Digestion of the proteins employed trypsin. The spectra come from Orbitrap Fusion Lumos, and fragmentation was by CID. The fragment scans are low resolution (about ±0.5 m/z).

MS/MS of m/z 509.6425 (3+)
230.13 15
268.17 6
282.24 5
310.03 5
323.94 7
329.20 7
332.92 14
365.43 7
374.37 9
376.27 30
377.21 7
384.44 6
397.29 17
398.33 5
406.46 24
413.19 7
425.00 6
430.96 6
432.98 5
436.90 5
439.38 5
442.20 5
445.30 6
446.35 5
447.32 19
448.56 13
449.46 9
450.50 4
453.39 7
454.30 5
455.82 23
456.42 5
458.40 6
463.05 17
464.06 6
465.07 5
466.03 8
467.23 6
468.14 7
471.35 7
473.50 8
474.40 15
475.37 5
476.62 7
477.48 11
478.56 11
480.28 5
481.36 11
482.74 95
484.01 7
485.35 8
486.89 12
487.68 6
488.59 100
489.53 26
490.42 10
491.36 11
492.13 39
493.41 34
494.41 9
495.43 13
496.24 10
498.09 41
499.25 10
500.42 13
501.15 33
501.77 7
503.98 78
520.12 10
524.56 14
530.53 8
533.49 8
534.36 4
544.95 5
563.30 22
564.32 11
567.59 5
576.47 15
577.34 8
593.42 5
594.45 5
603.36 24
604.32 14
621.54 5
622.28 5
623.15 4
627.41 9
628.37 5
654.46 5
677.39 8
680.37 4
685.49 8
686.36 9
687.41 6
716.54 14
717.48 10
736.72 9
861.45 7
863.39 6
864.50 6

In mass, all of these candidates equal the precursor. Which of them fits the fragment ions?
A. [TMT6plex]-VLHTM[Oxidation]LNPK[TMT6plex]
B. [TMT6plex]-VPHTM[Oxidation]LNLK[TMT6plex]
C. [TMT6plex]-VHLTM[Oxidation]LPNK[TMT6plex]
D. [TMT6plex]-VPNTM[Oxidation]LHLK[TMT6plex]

Final answer: B, [TMT6plex]-VPHTM[Oxidation]LNLK[TMT6plex]. Series b and y, matched ions: 7 for A, 14 for B, 7 for C and 6 for D.

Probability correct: 98%
Peak identities: 329.20 (b1), 332.92 (b4^2+), 376.27 (y1), 377.21 (y1 isotope), 397.29 (b5-H2O^2+), 406.46 (b5^2+), 463.05 (b6^2+), 471.35 (y2-H2O), 482.74 (y6^2+), 503.98 (precursor-H2O^3+), 520.12 (b7^2+), 563.30 (b3), 576.47 (b8^2+), 603.36 (y3), 716.54 (y4)